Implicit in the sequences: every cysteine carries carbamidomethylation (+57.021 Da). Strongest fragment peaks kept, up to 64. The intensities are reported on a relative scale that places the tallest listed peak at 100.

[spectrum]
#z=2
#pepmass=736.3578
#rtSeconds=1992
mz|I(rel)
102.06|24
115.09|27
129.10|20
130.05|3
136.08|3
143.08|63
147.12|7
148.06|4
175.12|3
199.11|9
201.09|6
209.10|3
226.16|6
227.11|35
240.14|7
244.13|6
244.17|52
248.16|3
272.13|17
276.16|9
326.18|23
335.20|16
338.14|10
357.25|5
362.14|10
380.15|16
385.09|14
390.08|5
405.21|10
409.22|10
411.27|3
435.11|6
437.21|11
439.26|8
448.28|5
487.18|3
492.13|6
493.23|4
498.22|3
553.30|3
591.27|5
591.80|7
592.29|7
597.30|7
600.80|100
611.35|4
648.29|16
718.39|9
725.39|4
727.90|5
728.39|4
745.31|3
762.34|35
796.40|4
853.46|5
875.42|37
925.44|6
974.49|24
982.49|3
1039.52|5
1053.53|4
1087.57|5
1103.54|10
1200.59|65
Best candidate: AAEPEVINGGEEKE
Assignment confidence: 99%
Modifications: none
Calculated monoisotopic mass: 1470.6838 Da
Backbone bonds with an ion: 11 of 13
Organism: Brochothrix thermosphacta
Neutral mass: 1470.701 Da
Termini: one end was not made by the enzyme
Order taken from the database: G10-E11
Peak labels: 102.06 [E immonium]; 115.09 [a2]; 130.05 [y1-H2O]; 143.08 [b2]; 148.06 [y1]; 199.11 [EP-CO internal]; 201.09 [AE internal]; 209.10 [EP-H2O internal]; 227.11 [EP internal]; 244.13 [a3]; 272.13 [b3]; 276.16 [y2]; 326.18 [PEV internal]; 405.21 [y3]; 439.26 [PEVI internal]; 498.22 [b5]; 553.30 [PEVIN internal]; 591.27 [y5]; 591.80 [y11-H2O^2+]; 592.29 [y11-NH3^2+]; 597.30 [b6]; 600.80 [y11^2+]; 648.29 [y6]; 745.31 [y7-NH3]; 762.34 [y7]; 875.42 [y8]; 974.49 [y9]; 1103.54 [y10]; 1200.59 [y11]

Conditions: The sample was digested using trypsin. Acquisition: HCD on Q Exactive HF-X.